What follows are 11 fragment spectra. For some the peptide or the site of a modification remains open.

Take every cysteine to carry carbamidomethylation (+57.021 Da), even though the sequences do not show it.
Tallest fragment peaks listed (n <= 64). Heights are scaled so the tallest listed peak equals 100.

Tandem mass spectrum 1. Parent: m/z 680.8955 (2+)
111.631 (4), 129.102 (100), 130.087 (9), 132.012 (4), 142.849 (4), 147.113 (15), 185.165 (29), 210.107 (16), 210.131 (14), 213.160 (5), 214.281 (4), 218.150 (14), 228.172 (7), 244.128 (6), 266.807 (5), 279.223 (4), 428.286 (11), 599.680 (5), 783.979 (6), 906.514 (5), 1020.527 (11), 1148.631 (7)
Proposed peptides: {"IVKDGKEYPLAK": "fairly high, 90%"}
Annotated peaks: {"129.102": "y1-H2O", "130.087": "y1-NH3", "147.113": "y1", "185.165": "a2", "213.160": "b2", "218.150": "y2", "428.286": "y4", "1020.527": "y9", "1148.631": "y10"}

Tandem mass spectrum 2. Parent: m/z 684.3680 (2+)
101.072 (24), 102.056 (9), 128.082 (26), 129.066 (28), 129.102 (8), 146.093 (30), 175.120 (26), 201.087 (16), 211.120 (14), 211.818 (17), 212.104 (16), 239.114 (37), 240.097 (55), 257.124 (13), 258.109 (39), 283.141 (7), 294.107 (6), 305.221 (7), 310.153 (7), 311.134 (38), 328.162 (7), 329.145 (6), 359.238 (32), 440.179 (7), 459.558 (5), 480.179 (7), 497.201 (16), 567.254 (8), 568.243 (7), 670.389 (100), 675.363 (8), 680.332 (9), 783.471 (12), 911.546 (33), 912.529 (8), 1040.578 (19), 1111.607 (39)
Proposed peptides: {"QQAEGAIPVDAIR": "high, 99%"}
Annotated peaks: {"101.072": "a1", "102.056": "immonium E", "129.066": "int(GA)", "175.120": "y1", "201.087": "int(AE)", "239.114": "b2-H2O", "240.097": "b2-NH3", "257.124": "b2", "258.109": "int(AEG)", "310.153": "b3-H2O", "311.134": "b3-NH3", "328.162": "b3", "329.145": "int(QAE)", "359.238": "y3", "440.179": "b4-NH3", "497.201": "b5-NH3", "567.254": "b6-H2O", "568.243": "b6-NH3", "670.389": "y6", "675.363": "prec-H2O++", "680.332": "b7-H2O", "783.471": "y7", "911.546": "y9", "1040.578": "y10", "1111.607": "y11"}

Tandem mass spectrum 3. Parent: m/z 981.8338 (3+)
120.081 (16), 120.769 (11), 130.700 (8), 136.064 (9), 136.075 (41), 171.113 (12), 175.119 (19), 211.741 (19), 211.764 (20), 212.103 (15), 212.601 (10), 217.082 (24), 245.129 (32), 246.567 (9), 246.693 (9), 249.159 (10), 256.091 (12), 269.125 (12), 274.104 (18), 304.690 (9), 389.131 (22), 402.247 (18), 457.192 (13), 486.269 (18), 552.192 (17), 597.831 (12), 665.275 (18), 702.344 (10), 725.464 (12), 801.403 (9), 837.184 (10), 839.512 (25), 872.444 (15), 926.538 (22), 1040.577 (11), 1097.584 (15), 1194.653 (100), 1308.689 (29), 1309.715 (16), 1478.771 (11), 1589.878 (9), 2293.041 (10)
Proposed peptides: {"DTGDYLPFIQTDVAVNPGNSGGPLINLR": "fairly high, 90%"}
Annotated peaks: {"120.081": "immonium F", "136.075": "immonium Y", "171.113": "int(VA)", "175.119": "y1", "212.103": "int(NP)", "217.082": "b2", "245.129": "int(PF)", "256.091": "b3-H2O", "269.125": "int(NPG)", "274.104": "b3", "389.131": "b4", "402.247": "y3", "486.269": "int(PFIQ)", "552.192": "b5", "597.831": "y12++", "665.275": "b6", "702.344": "int(PFIQTD)", "725.464": "y6", "839.512": "y8", "926.538": "y9", "1040.577": "y10", "1194.653": "y12", "1308.689": "y13"}

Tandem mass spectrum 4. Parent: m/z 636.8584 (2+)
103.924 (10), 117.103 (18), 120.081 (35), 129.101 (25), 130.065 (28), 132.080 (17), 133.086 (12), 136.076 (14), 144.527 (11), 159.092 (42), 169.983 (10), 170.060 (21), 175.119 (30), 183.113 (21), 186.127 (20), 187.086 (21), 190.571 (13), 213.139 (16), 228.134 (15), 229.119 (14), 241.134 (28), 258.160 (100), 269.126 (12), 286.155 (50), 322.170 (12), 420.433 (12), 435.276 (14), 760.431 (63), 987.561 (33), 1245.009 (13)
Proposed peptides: {"WVVQPLDFLR": "fairly high, 90%"}
Annotated peaks: {"120.081": "immonium F", "159.092": "immonium W", "175.119": "y1", "228.134": "int(VQ)", "229.119": "int(LD)", "258.160": "a2", "286.155": "b2", "435.276": "y3", "760.431": "y6", "987.561": "y8"}

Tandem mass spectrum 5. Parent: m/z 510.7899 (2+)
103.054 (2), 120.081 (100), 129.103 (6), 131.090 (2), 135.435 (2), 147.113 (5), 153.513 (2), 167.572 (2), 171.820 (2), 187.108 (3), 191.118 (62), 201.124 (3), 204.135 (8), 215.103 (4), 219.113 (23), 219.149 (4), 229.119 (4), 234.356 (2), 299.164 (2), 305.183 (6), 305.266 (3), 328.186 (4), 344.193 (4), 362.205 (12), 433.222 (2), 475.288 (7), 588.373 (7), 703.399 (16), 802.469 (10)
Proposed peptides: {"AFVDLLGTGK": "high, 99%"}
Annotated peaks: {"120.081": "immonium F", "129.103": "y1-H2O", "147.113": "y1", "187.108": "y2-NH3", "191.118": "a2", "201.124": "int(DL-CO)", "204.135": "y2", "215.103": "int(VD)", "219.113": "b2", "229.119": "int(DL)", "305.183": "y3", "328.186": "int(VDL)", "344.193": "y4-H2O", "362.205": "y4", "475.288": "y5", "588.373": "y6", "703.399": "y7", "802.469": "y8"}

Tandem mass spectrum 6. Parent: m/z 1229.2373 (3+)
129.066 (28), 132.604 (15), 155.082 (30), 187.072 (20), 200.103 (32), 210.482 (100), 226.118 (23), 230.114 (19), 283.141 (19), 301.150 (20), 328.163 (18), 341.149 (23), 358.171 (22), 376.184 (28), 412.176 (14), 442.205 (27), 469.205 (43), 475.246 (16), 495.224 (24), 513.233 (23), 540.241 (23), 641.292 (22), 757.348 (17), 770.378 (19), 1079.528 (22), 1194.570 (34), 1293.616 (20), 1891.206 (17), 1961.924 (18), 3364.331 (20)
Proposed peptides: {"AGEGATAGAAAGAGAAGGQQAQPQDDNVVDAEFKEVNDK": "low, 60%"}
Annotated peaks: {"129.066": "b2", "200.103": "int(AGA)", "230.114": "a3", "301.150": "int(GATA)", "328.163": "int(QQA)", "341.149": "int(PQD)", "358.171": "y3-H2O", "376.184": "y3", "469.205": "b6-H2O", "475.246": "y4", "540.241": "b7-H2O", "757.348": "b10", "1079.528": "y9", "1194.570": "y10", "1293.616": "y11", "1961.924": "y17"}

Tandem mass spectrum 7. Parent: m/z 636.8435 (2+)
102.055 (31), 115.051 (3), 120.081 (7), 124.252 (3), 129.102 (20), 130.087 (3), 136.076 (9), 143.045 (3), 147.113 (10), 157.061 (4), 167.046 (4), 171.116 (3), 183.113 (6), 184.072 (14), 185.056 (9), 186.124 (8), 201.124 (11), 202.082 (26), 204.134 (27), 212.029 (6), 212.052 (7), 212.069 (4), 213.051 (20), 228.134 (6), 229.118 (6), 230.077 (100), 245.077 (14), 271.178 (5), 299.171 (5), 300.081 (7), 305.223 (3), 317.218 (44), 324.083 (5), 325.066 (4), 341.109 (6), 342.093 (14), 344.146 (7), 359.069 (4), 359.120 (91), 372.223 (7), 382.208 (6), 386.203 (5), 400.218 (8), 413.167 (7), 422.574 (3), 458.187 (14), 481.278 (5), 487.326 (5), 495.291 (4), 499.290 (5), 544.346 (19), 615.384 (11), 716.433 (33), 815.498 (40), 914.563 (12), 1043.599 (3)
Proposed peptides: {"NDEVVTAGGILGK": "high, 99%"}
Annotated peaks: {"102.055": "immonium E", "115.051": "int(GG)", "129.102": "y1-H2O", "130.087": "y1-NH3", "147.113": "y1", "183.113": "int(VT-H2O)", "186.124": "y2-H2O", "201.124": "int(VT)", "202.082": "a2", "204.134": "y2", "212.069": "b2-H2O", "213.051": "b2-NH3", "228.134": "int(GGI)", "229.118": "int(EV)", "230.077": "b2", "245.077": "int(DE)", "299.171": "int(AGGI)", "317.218": "y3", "341.109": "b3-H2O", "342.093": "b3-NH3", "344.146": "int(DEV)", "359.120": "b3", "458.187": "b4", "487.326": "y5", "544.346": "y6", "615.384": "y7", "716.433": "y8", "815.498": "y9", "914.563": "y10", "1043.599": "y11"}

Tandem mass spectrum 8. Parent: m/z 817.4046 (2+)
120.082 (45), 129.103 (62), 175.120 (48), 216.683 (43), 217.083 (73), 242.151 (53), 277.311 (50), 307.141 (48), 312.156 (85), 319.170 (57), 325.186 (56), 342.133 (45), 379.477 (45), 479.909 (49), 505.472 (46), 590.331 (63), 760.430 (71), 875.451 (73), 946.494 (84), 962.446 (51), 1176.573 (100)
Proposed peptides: {"DTLQTEADAVSALSGR": "high, 99%"}
Annotated peaks: {"175.120": "y1", "217.083": "b2", "242.151": "int(LQ)", "312.156": "b3-H2O", "319.170": "y3", "590.331": "y6", "760.430": "y8", "875.451": "y9", "946.494": "y10", "1176.573": "y12"}

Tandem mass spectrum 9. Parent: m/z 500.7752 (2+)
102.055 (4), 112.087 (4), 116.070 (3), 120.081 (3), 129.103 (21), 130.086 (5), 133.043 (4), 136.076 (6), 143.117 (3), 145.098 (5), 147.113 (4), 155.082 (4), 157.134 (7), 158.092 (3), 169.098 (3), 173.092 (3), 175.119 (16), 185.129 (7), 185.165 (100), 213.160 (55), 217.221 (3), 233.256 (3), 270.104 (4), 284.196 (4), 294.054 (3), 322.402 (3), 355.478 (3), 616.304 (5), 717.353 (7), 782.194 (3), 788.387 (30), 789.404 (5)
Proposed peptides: {"VLATDPGATR": "fairly high, 90%"}
Annotated peaks: {"112.087": "immonium R-NH3", "145.098": "int(AT-CO)", "155.082": "int(PG)", "157.134": "int(LA-CO)", "158.092": "y1-NH3", "173.092": "int(AT)", "175.119": "y1", "185.129": "int(LA)", "185.165": "a2", "213.160": "b2", "284.196": "b3", "616.304": "y6", "717.353": "y7", "788.387": "y8"}

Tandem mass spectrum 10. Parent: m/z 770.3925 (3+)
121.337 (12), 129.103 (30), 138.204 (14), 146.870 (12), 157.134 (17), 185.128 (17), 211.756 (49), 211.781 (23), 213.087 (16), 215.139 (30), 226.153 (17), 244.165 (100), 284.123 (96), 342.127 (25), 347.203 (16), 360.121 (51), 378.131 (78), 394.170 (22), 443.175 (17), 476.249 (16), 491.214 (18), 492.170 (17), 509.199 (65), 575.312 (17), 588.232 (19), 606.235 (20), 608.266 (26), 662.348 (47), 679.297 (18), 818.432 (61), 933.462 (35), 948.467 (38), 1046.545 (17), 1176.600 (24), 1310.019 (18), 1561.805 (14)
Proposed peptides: {"(pyro)-QNPADVAALSALEIDGVSVEATR": "high, 99%"}
Annotated peaks: {"284.123": "int(PAD)", "347.203": "y3", "394.170": "b4", "476.249": "y4", "492.170": "b5-NH3", "509.199": "b5", "575.312": "y5", "608.266": "b6", "662.348": "y6", "679.297": "b7", "818.432": "y8", "933.462": "y9", "1046.545": "y10"}

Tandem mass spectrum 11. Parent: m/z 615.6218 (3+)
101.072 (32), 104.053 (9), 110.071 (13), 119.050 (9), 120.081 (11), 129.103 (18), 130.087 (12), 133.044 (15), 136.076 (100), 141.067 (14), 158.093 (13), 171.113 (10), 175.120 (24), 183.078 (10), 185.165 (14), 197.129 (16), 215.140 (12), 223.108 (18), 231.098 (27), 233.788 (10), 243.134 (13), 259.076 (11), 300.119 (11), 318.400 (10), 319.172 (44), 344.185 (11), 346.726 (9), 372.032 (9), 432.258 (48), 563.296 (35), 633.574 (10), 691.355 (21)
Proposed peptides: {"YSTEIVADQM(ox)QMLGSR": "fairly high, 90%"}
Annotated peaks: {"101.072": "immonium Q", "104.053": "immonium M", "136.076": "immonium Y", "158.093": "y1-NH3", "171.113": "int(VA)", "175.120": "y1", "215.140": "int(EI-CO)", "223.108": "a2", "231.098": "int(TE)", "243.134": "int(EI)", "319.172": "y3", "432.258": "y4", "563.296": "y5", "691.355": "y6"}

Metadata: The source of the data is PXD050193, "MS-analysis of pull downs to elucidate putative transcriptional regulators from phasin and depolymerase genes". The sample comes from Cupriavidus necator H16. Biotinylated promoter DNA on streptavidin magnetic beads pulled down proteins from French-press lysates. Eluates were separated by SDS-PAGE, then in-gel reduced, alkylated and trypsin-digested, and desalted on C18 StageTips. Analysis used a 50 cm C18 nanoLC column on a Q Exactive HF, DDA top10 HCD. Digestion was done with trypsin. Instrument: Q Exactive HF. Peaks come from MaxQuant's processed lists, in which most multiply charged fragments are given as 1+.